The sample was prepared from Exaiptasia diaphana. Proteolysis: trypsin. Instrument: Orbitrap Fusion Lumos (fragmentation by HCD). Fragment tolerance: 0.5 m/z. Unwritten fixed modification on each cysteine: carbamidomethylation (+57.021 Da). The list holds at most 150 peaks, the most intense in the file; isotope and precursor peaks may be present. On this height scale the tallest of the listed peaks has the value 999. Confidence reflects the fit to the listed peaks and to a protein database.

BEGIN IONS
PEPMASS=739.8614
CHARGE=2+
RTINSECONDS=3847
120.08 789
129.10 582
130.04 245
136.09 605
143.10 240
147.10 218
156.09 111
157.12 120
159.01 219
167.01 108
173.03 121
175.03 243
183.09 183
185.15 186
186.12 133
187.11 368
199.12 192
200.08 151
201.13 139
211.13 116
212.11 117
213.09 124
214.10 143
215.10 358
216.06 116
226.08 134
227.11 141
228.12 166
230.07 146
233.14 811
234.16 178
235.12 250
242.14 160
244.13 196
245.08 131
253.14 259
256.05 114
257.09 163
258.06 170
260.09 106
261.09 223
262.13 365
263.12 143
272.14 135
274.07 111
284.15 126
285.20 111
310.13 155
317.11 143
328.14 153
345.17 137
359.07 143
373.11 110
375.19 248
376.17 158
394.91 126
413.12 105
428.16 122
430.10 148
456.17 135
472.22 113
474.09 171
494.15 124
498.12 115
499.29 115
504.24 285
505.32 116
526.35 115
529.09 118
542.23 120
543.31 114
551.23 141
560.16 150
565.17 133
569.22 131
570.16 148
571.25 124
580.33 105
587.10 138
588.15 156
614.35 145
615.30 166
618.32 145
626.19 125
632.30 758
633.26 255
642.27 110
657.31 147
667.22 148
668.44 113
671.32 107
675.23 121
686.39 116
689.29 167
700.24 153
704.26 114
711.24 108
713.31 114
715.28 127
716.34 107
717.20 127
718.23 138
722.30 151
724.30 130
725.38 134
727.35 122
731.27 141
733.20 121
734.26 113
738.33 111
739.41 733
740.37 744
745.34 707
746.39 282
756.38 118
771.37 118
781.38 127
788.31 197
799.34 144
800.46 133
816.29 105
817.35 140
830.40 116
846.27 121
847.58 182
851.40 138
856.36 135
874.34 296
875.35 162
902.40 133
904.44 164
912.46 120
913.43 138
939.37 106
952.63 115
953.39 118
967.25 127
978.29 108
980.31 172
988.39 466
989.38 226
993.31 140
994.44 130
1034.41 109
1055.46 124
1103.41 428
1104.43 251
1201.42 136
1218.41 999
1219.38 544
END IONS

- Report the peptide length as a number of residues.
  Number of residues: 12.

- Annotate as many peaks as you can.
  immonium F (120.08), y(1) (175.03), a(2) (233.14), b(2) (261.09), y(2) (262.13), y(3) (375.19), y(4) (504.24), y(4) M+1 (505.32), b(5)-NH3 (588.15), y(5) (632.30), y(5) M+1 (633.26), b(6)-NH3 (717.20), y(6)-H2O (727.35), y(6) (745.34), y(6) M+1 (746.39), y(7) (874.34), y(7) M+1 (875.35), y(8) (988.39), y(8) M+1 (989.38), y(9) (1103.41), y(10) (1218.41), y(10) M+1 (1219.38)

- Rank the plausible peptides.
  LFDDNEIQEISR (prob. 0.99)

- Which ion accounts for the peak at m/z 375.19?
  m/z 375.19 is identified as y(3), representing the last 3 residues (ISR), charge 1+.

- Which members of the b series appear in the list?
  b2.

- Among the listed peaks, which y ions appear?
  y1, y2, y3, y4, y5, y6, y7, y8, y9 and y10.